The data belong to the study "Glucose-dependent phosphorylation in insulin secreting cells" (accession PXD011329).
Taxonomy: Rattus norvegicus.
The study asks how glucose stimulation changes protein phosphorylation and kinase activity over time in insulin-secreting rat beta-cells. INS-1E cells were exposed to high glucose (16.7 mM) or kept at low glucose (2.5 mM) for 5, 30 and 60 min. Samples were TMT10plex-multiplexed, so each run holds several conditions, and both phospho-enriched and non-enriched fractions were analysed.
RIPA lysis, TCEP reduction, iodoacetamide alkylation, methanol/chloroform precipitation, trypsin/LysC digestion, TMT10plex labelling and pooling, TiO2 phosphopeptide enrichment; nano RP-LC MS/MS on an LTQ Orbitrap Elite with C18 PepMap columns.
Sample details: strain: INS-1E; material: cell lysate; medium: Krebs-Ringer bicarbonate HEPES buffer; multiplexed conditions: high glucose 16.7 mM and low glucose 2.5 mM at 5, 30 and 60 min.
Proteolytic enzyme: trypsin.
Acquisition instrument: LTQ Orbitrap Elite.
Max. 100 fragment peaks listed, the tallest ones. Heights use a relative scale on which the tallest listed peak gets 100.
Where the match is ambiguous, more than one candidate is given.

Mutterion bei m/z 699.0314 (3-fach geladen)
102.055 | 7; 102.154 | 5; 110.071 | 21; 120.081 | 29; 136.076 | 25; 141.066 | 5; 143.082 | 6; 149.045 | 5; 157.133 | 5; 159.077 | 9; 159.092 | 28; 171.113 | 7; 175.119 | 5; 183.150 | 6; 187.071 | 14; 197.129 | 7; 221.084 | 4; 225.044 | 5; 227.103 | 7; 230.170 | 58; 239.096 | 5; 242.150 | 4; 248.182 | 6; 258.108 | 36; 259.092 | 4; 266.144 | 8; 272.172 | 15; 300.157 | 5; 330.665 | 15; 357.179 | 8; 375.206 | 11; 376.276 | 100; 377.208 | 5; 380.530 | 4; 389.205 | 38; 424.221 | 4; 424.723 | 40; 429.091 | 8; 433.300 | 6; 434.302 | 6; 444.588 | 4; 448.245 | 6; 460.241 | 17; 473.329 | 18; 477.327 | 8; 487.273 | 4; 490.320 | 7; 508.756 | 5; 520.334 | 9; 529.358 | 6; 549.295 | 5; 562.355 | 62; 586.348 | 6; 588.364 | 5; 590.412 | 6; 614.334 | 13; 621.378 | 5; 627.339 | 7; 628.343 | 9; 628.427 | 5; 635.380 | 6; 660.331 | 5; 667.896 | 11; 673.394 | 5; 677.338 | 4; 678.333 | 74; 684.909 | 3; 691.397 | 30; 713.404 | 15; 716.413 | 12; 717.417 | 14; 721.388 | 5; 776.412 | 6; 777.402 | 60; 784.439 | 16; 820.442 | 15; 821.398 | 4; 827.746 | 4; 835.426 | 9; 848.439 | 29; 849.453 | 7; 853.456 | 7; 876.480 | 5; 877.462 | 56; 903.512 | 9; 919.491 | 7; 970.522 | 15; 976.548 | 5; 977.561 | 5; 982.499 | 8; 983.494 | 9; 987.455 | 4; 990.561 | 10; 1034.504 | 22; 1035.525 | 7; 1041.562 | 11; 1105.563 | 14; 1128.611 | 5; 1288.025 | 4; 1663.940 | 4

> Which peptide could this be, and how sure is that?
(+229.16)-M(+15.99)ATEVAADALGEEWK(+229.16), very high

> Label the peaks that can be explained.
102.055 -> imm. E; 159.092 -> imm. W; 230.170 -> intact tag; 242.150 -> internal VAA; 258.108 -> internal AAD; 300.157 -> internal EVA; 357.179 -> internal VAAD; 376.276 -> y1; 377.208 -> b1; 448.245 -> b2; 549.295 -> b3; 562.355 -> y2; 614.334 -> b4-CH4SO; 673.394 -> y3-H2O; 678.333 -> b4; 691.397 -> y3; 713.404 -> b5-CH4SO; 777.402 -> b5; 784.439 -> b6-CH4SO; 820.442 -> y4; 848.439 -> b6; 877.462 -> y5; 1034.504 -> b8

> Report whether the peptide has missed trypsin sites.
No.

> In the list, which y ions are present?
y1, y2, y3, y4 and y5.